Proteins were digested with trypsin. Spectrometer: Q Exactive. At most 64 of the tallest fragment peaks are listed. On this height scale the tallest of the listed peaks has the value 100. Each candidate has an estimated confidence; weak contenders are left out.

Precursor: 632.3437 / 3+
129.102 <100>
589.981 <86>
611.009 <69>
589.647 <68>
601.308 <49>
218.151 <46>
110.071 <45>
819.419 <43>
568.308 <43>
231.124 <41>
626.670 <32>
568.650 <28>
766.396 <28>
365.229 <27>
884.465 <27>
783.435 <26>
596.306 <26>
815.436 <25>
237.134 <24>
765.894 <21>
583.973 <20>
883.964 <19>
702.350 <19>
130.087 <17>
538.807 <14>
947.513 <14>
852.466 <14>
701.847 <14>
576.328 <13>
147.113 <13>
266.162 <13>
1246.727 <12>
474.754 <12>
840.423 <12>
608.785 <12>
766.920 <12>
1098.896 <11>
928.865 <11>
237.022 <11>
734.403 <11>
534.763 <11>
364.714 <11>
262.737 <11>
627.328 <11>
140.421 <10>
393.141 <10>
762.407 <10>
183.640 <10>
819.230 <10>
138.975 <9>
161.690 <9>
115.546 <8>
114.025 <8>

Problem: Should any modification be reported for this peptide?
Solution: Yes (oxidation on M8).

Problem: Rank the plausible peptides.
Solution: {"KHVKPNPM[Oxidation]KGTTGGVEAK": "high"}

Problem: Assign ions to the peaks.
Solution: 110.071 (imm(H)), 129.102 (y1-H2O), 130.087 (y1-NH3), 147.113 (y1), 218.151 (y2), 266.162 (b2), 365.229 (b3), 474.754 (b8++), 538.807 (b9++), 589.647 (y17+++), 589.981 (y17+++ M+1), 596.306 (y12++), 611.009 (prec-CH4SO+++), 626.670 (prec-NH3+++), 701.847 (y14++), 702.350 (y14++ M+1), 762.407 (y8), 765.894 (y15++), 766.396 (b15-NH3++), 783.435 (y16-CH4SO++), 815.436 (y16++), 819.419 (y9), 883.964 (y17++), 884.465 (y17++ M+1), 947.513 (y10)